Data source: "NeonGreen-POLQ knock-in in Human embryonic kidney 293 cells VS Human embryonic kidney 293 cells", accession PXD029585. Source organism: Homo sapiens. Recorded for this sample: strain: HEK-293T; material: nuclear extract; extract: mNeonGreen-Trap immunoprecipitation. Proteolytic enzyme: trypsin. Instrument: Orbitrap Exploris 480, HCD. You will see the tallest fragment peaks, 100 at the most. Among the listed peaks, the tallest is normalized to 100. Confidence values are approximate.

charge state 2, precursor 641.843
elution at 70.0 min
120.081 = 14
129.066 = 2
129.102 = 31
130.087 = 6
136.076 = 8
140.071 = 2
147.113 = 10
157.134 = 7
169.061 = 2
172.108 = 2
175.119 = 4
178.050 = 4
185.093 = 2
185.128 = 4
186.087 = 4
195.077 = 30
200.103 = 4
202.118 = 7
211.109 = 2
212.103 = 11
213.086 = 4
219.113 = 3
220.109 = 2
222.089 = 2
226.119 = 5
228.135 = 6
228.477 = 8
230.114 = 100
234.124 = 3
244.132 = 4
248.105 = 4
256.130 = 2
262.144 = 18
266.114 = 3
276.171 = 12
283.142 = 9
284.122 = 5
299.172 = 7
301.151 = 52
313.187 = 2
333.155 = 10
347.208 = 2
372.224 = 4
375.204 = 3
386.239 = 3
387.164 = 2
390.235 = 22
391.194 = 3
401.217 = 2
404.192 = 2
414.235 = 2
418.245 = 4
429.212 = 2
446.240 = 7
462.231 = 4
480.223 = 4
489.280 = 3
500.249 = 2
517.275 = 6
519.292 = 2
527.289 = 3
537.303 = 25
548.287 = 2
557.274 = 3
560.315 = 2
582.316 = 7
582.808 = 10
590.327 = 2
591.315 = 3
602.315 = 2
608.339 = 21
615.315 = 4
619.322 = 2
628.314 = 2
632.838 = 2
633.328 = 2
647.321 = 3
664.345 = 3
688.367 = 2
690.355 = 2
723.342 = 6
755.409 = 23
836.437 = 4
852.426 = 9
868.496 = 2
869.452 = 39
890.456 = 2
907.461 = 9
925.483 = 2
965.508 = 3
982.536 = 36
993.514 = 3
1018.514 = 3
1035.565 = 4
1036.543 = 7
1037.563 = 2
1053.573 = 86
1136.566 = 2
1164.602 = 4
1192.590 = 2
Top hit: TQALNFAFKDK 0.99
Modified residues: none; Bond coverage: 9 of 10; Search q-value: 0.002; Termini: one end was not made by the enzyme; Residues the ladder does not order: K9-D10
Peak identities:
230.11  b2
1053.57  y9
301.15  b3
869.45  y7
982.54  y8
129.10  y1-18
537.30  y4
755.41  y6
390.24  y3
608.34  y5
120.08  Imm-F
276.17  internal FK
212.10  b2-18
147.11  y1
333.16  internal NFA
582.81  y10-17^2
283.14  b3-18
852.43  y7-17
582.32  y10-18^2
446.24  internal ALNF
1036.54  y9-17
299.17  internal ALN
157.13  internal AL-28
202.12  a2
130.09  y1-17
228.14  internal LN
284.12  b3-17
244.13  y2-18
372.22  y3-18
480.22  internal NFAF
1164.60  y10-17
1035.57  y9-18
185.13  internal AL
200.10  internal QA
213.09  b2-17
591.32  y10^2
219.11  internal FA
965.51  y8-17
375.20  internal LNF
527.29  y9^2
386.24  a4
519.29  y4-18
414.24  b4
172.11  internal QA-28
633.33  precursor-17^2
590.33  y5-18
632.84  precursor-18^2
347.21  internal AFK
313.19  internal QAL
1136.57  b10